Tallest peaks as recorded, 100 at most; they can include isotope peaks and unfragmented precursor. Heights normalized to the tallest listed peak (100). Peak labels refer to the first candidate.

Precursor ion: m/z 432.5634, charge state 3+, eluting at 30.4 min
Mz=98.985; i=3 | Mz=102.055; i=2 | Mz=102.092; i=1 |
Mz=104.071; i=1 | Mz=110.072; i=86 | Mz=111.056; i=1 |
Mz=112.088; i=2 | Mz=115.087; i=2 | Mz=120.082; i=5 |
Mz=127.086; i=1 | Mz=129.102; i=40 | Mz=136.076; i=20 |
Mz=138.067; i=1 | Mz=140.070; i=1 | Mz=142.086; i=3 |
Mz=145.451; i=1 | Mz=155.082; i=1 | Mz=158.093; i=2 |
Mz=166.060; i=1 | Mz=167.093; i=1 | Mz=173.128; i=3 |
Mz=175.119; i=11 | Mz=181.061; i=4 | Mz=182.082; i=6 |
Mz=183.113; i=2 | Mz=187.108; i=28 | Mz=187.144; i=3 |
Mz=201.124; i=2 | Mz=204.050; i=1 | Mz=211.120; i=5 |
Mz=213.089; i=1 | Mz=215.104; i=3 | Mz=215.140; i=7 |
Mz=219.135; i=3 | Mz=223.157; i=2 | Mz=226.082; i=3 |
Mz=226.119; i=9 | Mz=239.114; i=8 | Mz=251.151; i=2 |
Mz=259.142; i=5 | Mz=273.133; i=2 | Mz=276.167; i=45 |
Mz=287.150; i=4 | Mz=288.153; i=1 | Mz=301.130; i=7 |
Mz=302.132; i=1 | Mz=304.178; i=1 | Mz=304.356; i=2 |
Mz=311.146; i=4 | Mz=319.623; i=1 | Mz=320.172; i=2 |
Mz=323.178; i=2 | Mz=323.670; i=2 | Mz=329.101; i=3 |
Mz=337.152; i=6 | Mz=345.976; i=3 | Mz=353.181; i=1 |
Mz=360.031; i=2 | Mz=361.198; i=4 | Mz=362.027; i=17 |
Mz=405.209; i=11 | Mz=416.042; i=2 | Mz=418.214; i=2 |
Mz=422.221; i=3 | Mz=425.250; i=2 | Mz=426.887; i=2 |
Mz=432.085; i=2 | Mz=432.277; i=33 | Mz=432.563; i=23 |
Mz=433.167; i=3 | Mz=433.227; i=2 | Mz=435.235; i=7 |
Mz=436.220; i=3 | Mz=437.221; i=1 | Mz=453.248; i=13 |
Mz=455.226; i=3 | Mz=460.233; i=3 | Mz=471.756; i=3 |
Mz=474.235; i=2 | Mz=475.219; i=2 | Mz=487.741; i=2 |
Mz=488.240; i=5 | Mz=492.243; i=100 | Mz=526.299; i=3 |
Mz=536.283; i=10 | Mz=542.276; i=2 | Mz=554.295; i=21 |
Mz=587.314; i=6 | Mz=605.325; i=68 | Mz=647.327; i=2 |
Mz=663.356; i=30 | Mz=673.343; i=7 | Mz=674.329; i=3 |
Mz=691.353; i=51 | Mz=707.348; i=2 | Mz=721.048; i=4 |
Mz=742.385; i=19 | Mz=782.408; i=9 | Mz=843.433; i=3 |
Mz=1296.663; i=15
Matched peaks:
E immonium	102.055
H immonium	110.072
R-NH3 immonium	112.088
y1-NH3	158.093
internal-VT-CO	173.128
y1	175.119
internal-VT-H2O	183.113
internal-VT	201.124
internal-TH-CO	211.120
internal-HL-CO	223.157
b2	226.082
internal-TH	239.114
internal-HL	251.151
y2-NH3	259.142
y2	276.167
b3-NH3	337.152
y3	405.209
y7++	422.221
a4	425.250
precursor-NH3+++	426.887
precursor+++	432.563
b4-H2O	435.235
b4-NH3	436.220
b4-NH3 iso1	437.221
b4	453.248
y8++	471.756
y4-H2O	474.235
y4-NH3	475.219
y4	492.243
a5	526.299
b5-H2O	536.283
b5	554.295
y5-H2O	587.314
y5	605.325
a6	663.356
b6-H2O	673.343
b6-NH3	674.329
b6	691.353
y6	742.385
y7	843.433
Leading candidate: [Gln->pyro-Glu]-QNKVTHLSETR (confidence 99%)
Modified residues: cyclisation to pyroglutamate on the N-terminus
Molecular formula: C54H90N18O19
Precursor error: +4.2 ppm
Share of listed intensity explained: 66%
Protein match: Phosphatidylinositide phosphatase SAC2 (INPP5F, Q9Y2H2)
Residues: 968-978
Protein's organism: Homo sapiens
Observed mass: 1294.668 Da
Order taken from the database: Q1-N2

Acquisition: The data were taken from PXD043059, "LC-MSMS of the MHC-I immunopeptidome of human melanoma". The sample material stems from Homo sapiens. Recorded for this sample: extract: MHC class I immunoprecipitated peptides. No protease was used to prepare these peptides. The spectra were recorded on orbitrap.